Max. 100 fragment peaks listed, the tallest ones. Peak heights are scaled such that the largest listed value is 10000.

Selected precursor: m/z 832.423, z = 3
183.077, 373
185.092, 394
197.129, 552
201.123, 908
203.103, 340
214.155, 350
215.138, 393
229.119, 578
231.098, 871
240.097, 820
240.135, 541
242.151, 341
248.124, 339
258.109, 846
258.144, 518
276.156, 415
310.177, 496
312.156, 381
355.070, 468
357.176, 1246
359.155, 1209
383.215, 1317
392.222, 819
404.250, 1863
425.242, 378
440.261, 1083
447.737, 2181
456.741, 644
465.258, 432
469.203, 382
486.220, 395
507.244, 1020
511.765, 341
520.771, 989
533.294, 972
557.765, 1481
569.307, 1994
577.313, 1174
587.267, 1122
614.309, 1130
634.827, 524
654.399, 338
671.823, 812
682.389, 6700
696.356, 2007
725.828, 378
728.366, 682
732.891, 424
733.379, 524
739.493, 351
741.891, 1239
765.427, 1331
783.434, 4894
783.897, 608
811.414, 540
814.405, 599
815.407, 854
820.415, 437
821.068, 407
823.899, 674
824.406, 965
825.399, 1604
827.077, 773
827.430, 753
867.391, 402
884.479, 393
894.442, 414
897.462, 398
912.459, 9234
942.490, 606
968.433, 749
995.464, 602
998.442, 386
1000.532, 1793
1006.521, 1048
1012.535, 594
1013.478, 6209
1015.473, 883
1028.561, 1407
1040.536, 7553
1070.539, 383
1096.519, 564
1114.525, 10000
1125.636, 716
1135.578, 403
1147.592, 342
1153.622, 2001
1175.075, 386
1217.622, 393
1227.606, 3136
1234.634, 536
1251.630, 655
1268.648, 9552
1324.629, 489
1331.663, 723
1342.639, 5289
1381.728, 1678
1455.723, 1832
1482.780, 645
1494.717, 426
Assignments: 185.092: internal TT-H2O, 197.129: internal IT-H2O, 201.123: internal LD-CO, 203.103: internal TT, 214.155: internal IQ-CO, 215.138: internal IT, 229.119: internal LD, 231.098: internal TE, 240.097: internal QE-H2O, 242.151: internal IQ, 258.109: internal QE, 258.144: y2-H2O, 276.156: y2, 357.176: internal QLD, 359.155: internal TEQ, 383.215: b6-H2O(2+), 392.222: b6(2+), 404.250: y3, 440.261: b3, 447.737: b7-H2O(2+), 456.741: b7(2+), 486.220: internal EQLD, 507.244: y8(2+), 511.765: b8-H2O(2+), 520.771: b8(2+), 533.294: y4, 557.765: y9(2+), 569.307: b4, 577.313: b9(2+), 614.309: y10(2+), 634.827: b10(2+), 671.823: y11(2+), 682.389: b5, 696.356: y5, 728.366: y12(2+), 732.891: b12-H2O(2+), 733.379: b12-NH3(2+), 741.891: b12(2+), 765.427: b6-H2O, 783.434: b6, 783.897: b13-NH3(2+), 825.399: y6, 995.464: y8-H2O, 1012.535: a8, 1013.478: y8, 1040.536: b8, 1096.519: y9-H2O, 1114.525: y9, 1153.622: b9, 1175.075: b19(2+), 1227.606: y10, 1251.630: b10-NH3, 1268.648: b10, 1324.629: y11-H2O, 1342.639: y11, 1381.728: b11, 1455.723: y12, 1482.780: b12
Possible sequences: {"[Acetyl]-RIQEITEQLDITTSEYEKEK": "55%"}
Precursor neutral mass: 2494.247 Da

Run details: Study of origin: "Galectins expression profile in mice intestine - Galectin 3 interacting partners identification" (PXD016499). The material is from Mus musculus. The study asks whether glycolipid- and galectin-driven (GL-Lect) endocytosis operates in mouse intestinal enterocytes. Galectins in jejunum enterocyte lysates were enriched with lactose beads and identified by MS. His-tagged galectin-3 bound to jejunum (versus PBS alone) was pulled down with Ni-NTA to identify its binding partners. The sample: strain: C57BL/6; material: jejunum enterocytes. Protein digestion was performed with trypsin. Fragmentation method: HCD.